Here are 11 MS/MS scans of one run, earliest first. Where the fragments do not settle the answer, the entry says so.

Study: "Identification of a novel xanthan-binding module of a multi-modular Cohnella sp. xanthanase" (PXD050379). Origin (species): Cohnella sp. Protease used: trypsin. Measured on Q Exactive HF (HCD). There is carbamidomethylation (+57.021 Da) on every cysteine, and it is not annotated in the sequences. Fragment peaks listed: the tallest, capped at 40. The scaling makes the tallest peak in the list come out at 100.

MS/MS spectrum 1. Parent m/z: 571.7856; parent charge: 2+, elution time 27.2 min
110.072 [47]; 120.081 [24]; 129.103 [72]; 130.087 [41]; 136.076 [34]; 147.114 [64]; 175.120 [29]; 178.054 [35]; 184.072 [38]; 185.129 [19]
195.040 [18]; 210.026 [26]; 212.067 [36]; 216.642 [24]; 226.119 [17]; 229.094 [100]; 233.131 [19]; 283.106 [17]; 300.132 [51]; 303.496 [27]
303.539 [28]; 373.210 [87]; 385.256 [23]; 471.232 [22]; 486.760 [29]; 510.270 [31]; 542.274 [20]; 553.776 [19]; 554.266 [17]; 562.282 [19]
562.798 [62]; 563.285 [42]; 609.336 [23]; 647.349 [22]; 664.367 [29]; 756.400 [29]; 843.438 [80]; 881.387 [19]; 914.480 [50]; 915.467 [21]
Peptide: NNASFVHPEK - 99%
Mods: none | Formula: C50H75N15O16 | Bond coverage: 7 of 9 | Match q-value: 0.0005 | Protein: Glycoside hydrolase family 9 protein (KB449_19600, A0ABT6TK39) | Order not fixed by the main ion series: P8-E9
Peak assignments:
imm H 110.072
imm F 120.081
y1-H2O+ 129.103
y1-NH3+ 130.087
y1+ 147.114
b2-NH3+ 212.067
b2+ 229.094
b3-NH3+ 283.106
b3+ 300.132
y3+ 373.210
y4+ 510.270
y5+ 609.336
y6+ 756.400
y7+ 843.438
y8+ 914.480

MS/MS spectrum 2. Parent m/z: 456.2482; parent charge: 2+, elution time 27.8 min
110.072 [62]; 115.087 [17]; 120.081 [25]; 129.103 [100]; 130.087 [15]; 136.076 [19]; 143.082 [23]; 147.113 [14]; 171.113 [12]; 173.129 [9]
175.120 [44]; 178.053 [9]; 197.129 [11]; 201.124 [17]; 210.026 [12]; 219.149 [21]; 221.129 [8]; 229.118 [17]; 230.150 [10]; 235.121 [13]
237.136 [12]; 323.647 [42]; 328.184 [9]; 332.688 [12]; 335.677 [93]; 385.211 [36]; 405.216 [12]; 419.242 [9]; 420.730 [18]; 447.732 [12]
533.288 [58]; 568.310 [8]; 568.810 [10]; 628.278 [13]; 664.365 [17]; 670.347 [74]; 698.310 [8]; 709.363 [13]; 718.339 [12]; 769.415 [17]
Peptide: AAVHNLMR - 99%
Mods: none | Formula: C38H66N14O10S | Bond coverage: 6 of 7 | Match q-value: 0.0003 | Protein: Cell division protein FtsA (ftsA, A0ABT6TKV4) | Order not fixed by the main ion series: L6-M7
Peak assignments:
imm H 110.072
a2+ 115.087
b2+ 143.082
int(AV) 171.113
y1+ 175.120
int(VH) 237.136
y5++ 335.677
y6++ 385.211
y3+ 419.242
y7++ 420.730
prec-NH3++ 447.732
y4+ 533.288
y5+ 670.347
y6+ 769.415

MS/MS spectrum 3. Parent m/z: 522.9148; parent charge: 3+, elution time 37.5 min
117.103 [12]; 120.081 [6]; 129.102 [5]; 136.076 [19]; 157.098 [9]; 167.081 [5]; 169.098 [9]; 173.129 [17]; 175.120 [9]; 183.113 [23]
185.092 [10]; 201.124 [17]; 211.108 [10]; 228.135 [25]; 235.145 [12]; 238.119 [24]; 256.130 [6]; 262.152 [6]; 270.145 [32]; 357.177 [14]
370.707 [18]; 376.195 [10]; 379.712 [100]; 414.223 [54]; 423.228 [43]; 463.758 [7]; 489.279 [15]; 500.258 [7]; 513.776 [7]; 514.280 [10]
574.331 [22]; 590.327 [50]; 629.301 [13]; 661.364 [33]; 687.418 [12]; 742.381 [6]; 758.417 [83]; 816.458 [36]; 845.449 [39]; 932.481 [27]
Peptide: VYENGDFIETSHR - 90%
Mods: none | Formula: C68H99N19O24 | Bond coverage: 4 of 12 | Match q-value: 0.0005 | Protein: Mannonate dehydratase (uxuA, A0ABT6TKS3) | Order not fixed by the main ion series: V1-F7, T10-H12
Peak assignments:
imm F 120.081
imm Y 136.076
y1+ 175.120
a2+ 235.145
y4+ 500.258
y5+ 629.301
y6+ 742.381
Likely also present: LSSPATLNSR (2+), giving b2+ 201.124, y2+ 262.152, y3+ 376.195, y4+ 489.279, y5+ 590.327, y6+ 661.364, y7+ 758.417, y8+ 845.449, y9+ 932.481

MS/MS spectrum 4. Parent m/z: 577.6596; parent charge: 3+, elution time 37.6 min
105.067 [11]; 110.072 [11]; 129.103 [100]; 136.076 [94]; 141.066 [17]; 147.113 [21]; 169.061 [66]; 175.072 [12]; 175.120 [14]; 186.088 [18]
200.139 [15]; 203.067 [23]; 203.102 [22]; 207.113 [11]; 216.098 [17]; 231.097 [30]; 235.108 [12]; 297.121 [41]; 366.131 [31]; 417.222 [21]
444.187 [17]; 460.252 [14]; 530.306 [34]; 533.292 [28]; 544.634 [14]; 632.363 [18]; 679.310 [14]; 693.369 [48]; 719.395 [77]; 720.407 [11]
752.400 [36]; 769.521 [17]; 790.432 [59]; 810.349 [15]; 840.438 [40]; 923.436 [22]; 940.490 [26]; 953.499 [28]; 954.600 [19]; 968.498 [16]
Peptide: VKLENGHEILAHVSGK - 60%
Peak assignments:
imm H 110.072
y1-H2O+ 129.103
y1+ 147.113
y15+++ 544.634
y14++ 752.400

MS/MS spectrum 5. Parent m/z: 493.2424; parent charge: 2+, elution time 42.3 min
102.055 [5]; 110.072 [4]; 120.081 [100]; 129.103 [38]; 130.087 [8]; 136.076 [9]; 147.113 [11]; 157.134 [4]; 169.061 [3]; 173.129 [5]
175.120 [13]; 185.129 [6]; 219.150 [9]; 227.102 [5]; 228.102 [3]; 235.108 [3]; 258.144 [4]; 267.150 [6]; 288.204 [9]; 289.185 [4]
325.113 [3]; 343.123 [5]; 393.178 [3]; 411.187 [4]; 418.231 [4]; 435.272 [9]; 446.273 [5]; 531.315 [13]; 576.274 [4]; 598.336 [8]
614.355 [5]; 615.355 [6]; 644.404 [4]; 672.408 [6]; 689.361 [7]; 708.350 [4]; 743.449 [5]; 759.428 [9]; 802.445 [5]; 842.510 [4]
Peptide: EGSNYFLR - 98%
Mods: none | Formula: C44H64N12O14 | Bond coverage: 4 of 7 | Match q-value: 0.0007 | Protein: Ribosome maturation factor RimP (rimP, A0ABT6TH54) | Order not fixed by the main ion series: E1-N4
Peak assignments:
a1+ 102.055
imm F 120.081
imm Y 136.076
b2-H2O+ 169.061
y1+ 175.120
y2+ 288.204
y3+ 435.272
y4+ 598.336

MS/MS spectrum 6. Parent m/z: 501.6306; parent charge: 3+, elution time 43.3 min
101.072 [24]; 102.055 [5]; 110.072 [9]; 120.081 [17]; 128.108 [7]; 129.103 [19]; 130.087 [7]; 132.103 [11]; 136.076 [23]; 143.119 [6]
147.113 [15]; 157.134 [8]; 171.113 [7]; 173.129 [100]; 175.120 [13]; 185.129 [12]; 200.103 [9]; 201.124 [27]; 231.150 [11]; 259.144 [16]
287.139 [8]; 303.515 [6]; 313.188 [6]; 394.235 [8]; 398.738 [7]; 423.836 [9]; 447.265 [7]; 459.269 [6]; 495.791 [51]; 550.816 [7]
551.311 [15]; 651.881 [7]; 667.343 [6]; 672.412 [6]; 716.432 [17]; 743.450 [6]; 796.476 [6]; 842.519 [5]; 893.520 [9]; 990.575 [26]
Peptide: SILAQPPHTIGAGIK - 90%
Mods: none | Formula: C68H115N19O19 | Bond coverage: 5 of 14 | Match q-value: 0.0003 | Protein: Phosphoenolpyruvate carboxylase (ppc, A0ABT6TCB8) | Order not fixed by the main ion series: S1-I2, L3-Q5, H8-I14
Peak assignments:
imm Q 101.072
imm H 110.072
y1-H2O+ 129.103
y1-NH3+ 130.087
int(IG-CO) 143.119
y1+ 147.113
int(LA-CO) 157.134
int(IG) 171.113
a2+ 173.129
int(LA) 185.129
int(AQ) 200.103
b2+ 201.124
int(LAQ) 313.188
y8++ 398.738
y9++ 447.265
y10++ 495.791
y11-H2O++ 550.816
y11-NH3++ 551.311
y13++ 651.881
y8+ 796.476
y9+ 893.520
y10+ 990.575

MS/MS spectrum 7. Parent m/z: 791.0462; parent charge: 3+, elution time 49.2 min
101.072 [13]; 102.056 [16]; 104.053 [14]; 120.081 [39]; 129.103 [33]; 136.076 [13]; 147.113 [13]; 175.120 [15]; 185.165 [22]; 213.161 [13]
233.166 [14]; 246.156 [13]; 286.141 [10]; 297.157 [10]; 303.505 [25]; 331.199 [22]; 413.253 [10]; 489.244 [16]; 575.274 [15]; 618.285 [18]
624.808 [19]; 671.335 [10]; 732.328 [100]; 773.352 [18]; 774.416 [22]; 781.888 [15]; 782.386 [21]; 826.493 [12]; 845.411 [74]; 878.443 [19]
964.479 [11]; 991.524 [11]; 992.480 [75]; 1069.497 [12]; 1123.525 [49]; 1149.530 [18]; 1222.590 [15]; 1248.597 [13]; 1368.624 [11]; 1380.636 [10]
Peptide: ANKVQM(+15.99)FQGEVMFINENEAR - 99%
Mods: oxidation on M6 | Formula: C101H159N29O33S2 | Bond coverage: 10 of 19 | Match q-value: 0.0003 | Order not fixed by the main ion series: A1-V4, Q5-E10, N17-E18
Peak assignments:
imm Q 101.072
imm E 102.056
imm M 104.053
imm F 120.081
y1+ 175.120
y2+ 246.156
int(GEV) 286.141
b3-NH3+ 297.157
b4+ 413.253
y4+ 489.244
b10++ 575.274
y5+ 618.285
b11++ 624.808
y6+ 732.328
y7+ 845.411
y8+ 992.480
y9+ 1123.525
b10+ 1149.530
y10+ 1222.590
b11+ 1248.597

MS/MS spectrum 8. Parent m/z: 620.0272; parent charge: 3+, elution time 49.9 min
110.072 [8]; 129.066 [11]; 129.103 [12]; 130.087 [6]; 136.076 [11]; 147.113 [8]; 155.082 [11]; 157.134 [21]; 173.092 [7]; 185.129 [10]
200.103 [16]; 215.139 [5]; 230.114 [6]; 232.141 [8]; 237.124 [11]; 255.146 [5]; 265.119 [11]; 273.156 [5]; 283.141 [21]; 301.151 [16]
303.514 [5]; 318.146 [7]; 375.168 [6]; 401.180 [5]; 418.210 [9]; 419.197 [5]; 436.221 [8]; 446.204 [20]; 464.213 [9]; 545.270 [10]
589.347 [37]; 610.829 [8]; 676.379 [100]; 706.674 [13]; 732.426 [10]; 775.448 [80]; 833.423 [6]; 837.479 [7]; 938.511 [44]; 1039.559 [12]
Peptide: AIASLKSEVGGLSVQIASK - 60%
Peak assignments:
y1-H2O+ 129.103
y1-NH3+ 130.087
y1+ 147.113
a2+ 157.134
b2+ 185.129
y7+ 732.426
y17++ 837.479

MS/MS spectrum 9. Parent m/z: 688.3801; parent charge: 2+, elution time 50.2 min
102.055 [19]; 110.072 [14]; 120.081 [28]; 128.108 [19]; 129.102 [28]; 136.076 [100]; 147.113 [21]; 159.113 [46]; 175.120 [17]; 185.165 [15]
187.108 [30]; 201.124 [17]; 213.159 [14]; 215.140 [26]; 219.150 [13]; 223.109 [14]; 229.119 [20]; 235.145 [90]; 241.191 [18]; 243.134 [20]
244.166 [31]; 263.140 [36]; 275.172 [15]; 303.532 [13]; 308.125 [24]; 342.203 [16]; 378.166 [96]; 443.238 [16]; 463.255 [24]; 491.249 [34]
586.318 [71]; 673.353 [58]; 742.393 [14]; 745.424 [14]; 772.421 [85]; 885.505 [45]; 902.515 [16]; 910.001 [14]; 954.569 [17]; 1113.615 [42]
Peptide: YVDLIVSPDVQK - 99%
Mods: none | Formula: C63H102N14O20 | Bond coverage: 8 of 11 | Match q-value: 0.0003 | Protein: Lysine--tRNA ligase (lysS, A0ABT6TR65) | Order not fixed by the main ion series: Y1-V2, P8-V10
Peak assignments:
y1-H2O+ 129.102
imm Y 136.076
y1+ 147.113
int(VS-CO) 159.113
int(IV-CO) 185.165
int(VS) 187.108
int(DL-CO) 201.124
int(IV) 213.159
int(DL) 229.119
a2+ 235.145
b2+ 263.140
y2+ 275.172
int(DLI) 342.203
b3+ 378.166
a4+ 463.255
b4+ 491.249
y5+ 586.318
y6+ 673.353
y7+ 772.421
y8+ 885.505
y10+ 1113.615

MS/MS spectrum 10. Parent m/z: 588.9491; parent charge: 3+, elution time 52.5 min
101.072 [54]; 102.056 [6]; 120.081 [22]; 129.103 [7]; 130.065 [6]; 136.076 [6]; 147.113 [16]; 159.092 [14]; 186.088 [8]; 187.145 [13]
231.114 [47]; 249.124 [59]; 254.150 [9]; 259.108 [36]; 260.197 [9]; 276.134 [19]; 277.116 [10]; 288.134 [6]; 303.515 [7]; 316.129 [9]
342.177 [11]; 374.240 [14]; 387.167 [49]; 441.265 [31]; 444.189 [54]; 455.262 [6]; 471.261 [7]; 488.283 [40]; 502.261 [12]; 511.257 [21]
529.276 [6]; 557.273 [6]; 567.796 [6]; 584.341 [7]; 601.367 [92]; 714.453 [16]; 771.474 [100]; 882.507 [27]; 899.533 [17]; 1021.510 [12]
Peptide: WEEWLPDGLHPTER - 90%
Mods: none | Formula: C81H113N21O24 | Bond coverage: 4 of 13 | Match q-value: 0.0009 | Order not fixed by the main ion series: W1-E2, E3-W4, P6-H10, P11-R14
Peak assignments:
imm E 102.056
imm W 159.092
a2+ 288.134
b2+ 316.129
y4+ 502.261
y9++ 511.257
y10++ 567.796
y9+ 1021.510
Likely also present: EFQGILNNLK (2+), giving y1+ 147.113, y2+ 260.197, b2+ 277.116, y3+ 374.240, y4+ 488.283, y5+ 601.367, y6+ 714.453, y7+ 771.474, y8+ 899.533

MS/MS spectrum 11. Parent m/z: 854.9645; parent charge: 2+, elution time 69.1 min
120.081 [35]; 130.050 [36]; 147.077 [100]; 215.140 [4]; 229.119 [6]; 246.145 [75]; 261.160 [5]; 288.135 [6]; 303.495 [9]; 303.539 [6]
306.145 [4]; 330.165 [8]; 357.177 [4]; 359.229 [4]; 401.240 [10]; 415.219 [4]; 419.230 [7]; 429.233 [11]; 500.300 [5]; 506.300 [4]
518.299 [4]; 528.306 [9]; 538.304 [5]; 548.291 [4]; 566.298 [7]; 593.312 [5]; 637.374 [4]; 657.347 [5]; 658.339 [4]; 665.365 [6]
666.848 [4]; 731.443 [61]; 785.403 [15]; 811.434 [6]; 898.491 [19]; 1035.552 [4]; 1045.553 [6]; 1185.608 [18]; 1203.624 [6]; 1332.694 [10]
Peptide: LTDVVEQIFGTFIVQ - 99%
Mods: none | Formula: C80H125N17O24 | Bond coverage: 12 of 14 | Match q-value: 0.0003 | Protein: Phage tail sheath family protein (KB449_26455, A0ABT6TP64) | Order not fixed by the main ion series: L1-T2, G10-T11
Peak assignments:
imm F 120.081
y1-NH3+ 130.050
y1+ 147.077
b2+ 215.140
y2-NH3+ 229.119
y2+ 246.145
int(IF) 261.160
int(FGT-H2O) 288.135
int(FGT) 306.145
b3+ 330.165
int(VEQ) 357.177
y3+ 359.229
a4+ 401.240
int(TDVV) 415.219
int(IFGT) 419.230
b4+ 429.233
y4+ 506.300
b5+ 528.306
b6+ 657.347
b7+ 785.403
y7+ 811.434
b8+ 898.491
y9-NH3+ 1035.552
b9+ 1045.553
b11-H2O+ 1185.608
b11+ 1203.624
b12-H2O+ 1332.694